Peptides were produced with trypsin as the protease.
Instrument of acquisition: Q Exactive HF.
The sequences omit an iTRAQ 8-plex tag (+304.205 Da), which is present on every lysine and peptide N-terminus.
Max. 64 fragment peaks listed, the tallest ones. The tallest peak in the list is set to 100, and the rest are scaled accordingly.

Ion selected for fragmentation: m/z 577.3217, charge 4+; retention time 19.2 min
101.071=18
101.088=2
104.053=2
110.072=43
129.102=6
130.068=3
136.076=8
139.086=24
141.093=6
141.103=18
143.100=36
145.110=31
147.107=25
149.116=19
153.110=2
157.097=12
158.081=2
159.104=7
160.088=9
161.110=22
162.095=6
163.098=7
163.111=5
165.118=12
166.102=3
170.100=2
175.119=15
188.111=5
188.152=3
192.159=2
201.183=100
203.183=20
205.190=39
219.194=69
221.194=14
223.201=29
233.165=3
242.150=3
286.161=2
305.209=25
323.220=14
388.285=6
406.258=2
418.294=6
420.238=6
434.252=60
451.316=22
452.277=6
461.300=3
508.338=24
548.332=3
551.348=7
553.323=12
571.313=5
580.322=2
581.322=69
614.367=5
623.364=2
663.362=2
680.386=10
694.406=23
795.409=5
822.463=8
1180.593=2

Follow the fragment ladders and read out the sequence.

The 4+ precursor ion, m/z 577.3217, has neutral mass 2305.258 Da.

y series, read from the C-terminus, starting from water plus a proton (19.018):
y1 451.316: +432.298 = K(+304.21)
y2 508.338: +57.022 = G
y3 623.364: +115.026 = D
y4 680.386: +57.022 = G
y5 795.409: +115.023 = D
How far from the last y ion to MH+? 1510.86 = a gap that this step does not resolve

In the b series, reading runs from the N-terminus and begins at a proton (1.007):
b1 434.252: +433.245 = E with the terminal +304.21
b2 581.322: +147.070 = F
b3 694.406: +113.084 = L/I
b4 822.463: +128.057 = Q

Across the two ladders, b 822.463 to the complement of y 795.409: 689.40 = a gap that this step does not resolve

Reading, N- to C-terminus: EFLQ{689.40}DGDGK (unresolved stretches are given as masses). Each L may be isoleucine.

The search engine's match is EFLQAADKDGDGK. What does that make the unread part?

AADK(+304.21) weighs 689.401, for the gap of 689.40.
The peptide's calculated mass is 2305.268 Da.

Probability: 0.99
Ion assignments: imm(Q) = 101.071 | cleaved tag = 305.209 | a1 = 406.258 | b1 = 434.252 | y1 = 451.316 | y2 = 508.338 | a2 = 553.323 | b2 = 581.322 | y3 = 623.364 | y4-NH3 = 663.362 | y4 = 680.386 | b3 = 694.406 | y5 = 795.409 | b4 = 822.463